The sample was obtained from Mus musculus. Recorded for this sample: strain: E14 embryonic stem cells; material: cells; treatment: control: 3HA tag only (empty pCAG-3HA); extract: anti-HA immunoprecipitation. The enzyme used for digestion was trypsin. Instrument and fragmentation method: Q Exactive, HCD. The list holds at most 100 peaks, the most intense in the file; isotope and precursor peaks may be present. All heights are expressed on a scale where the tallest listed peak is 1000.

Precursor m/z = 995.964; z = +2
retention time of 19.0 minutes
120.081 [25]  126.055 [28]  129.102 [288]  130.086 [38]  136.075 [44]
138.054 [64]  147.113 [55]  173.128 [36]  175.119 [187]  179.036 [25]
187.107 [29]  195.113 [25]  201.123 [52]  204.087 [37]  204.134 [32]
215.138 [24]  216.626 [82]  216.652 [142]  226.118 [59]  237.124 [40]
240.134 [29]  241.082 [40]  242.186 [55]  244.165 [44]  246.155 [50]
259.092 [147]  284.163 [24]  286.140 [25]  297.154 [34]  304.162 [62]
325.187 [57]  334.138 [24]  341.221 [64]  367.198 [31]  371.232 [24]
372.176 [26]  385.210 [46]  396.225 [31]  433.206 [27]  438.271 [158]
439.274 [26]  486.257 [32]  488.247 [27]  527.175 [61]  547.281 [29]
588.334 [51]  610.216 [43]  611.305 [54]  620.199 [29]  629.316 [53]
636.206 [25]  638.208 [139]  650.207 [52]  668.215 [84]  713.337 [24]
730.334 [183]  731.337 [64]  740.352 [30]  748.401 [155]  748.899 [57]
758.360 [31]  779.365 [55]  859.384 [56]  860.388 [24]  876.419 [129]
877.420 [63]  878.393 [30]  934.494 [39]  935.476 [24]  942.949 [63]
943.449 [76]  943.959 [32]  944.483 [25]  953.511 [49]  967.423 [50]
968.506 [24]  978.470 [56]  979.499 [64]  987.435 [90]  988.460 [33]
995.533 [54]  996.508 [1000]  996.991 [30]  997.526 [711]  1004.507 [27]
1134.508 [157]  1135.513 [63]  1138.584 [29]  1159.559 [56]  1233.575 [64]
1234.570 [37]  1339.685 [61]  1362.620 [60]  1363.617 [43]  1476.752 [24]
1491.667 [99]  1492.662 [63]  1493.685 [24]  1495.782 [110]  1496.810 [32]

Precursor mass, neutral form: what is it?
It comes to 1989.913 Da, via (m/z − 1.00728) × 2.

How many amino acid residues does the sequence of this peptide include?
16 amino acid residues.

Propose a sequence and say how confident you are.
EEIKEEVFQEPAEEER
Assignment confidence: 0.99

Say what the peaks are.
120.081	Imm-F
175.119	y1
241.082	b2-H2O
259.092	b2
304.162	y2
371.232	int EIK
372.176	b3
433.206	y3
486.257	int KEEV
611.305	b5-H2O
629.316	b5
730.334	y6
731.337	y6 M+1
740.352	b6-H2O
758.360	b6
859.384	y7
860.388	y7 M+1
987.435	y8
1004.507	b8
1134.508	y9
1135.513	y9 M+1
1233.575	y10
1234.570	y10 M+1
1362.620	y11
1363.617	y11 M+1
1491.667	y12
1492.662	y12 M+1

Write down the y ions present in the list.
y1, y2, y3, y6, y7, y8, y9, y10, y11 and y12.

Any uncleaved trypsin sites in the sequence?
missed=1; after K4.

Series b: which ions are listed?
b2, b3, b5, b6 and b8.